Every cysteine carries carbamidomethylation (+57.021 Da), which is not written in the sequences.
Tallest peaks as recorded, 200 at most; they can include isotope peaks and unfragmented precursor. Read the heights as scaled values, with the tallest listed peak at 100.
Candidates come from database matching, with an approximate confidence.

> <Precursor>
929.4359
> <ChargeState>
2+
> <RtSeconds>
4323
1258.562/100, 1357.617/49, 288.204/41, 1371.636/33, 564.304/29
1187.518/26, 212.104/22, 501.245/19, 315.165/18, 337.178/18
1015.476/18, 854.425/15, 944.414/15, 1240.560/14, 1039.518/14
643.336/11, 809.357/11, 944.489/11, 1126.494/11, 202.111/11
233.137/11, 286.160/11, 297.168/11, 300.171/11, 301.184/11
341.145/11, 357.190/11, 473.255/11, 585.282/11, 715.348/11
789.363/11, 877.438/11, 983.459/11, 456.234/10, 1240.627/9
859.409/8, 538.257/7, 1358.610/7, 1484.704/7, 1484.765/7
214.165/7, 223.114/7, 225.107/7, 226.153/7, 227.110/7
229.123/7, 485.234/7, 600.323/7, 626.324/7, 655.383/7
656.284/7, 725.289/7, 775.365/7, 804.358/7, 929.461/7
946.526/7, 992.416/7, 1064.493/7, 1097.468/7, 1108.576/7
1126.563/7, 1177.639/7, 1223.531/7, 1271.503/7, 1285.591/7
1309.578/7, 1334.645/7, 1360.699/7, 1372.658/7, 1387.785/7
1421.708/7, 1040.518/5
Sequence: SNIWVAGDAACFYDIR
Match probability: 0.90
Other possibilities: none
Chemical formula: C83H120N22O25S | Error: +3.1 ppm | Share of listed intensity explained: 37% | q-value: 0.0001 | Observed mass: 1856.857 Da | Residues the ladder does not order: S1-I3, G7-D8, A10-D14, I15-R16
Peak identities:
m/z 288.204: y2 +IR
m/z 944.414: y7
m/z 1015.476: y8 +A
m/z 1187.518: y10 +GD
m/z 1258.562: y11 +A
m/z 1357.617: y12 +V
m/z 315.165: b3 +SNI
m/z 501.245: b4 +W
m/z 600.323: b5 +V
m/z 1240.560: y11-H2O
m/z 473.255: a4
m/z 357.190: WVA internal
m/z 1358.610: y12 13C

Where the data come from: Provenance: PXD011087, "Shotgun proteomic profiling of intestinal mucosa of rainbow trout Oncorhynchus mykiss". Sample origin: Oncorhynchus mykiss. Sample details: material: posterior intestinal mucosa; treatment: Yersinia ruckeri biotype 1 (CSF007-82) bath exposure; time: 3 days post exposure; extract: FASP tryptic digest. Proteins were digested with trypsin. These spectra were measured on TripleTOF 5600.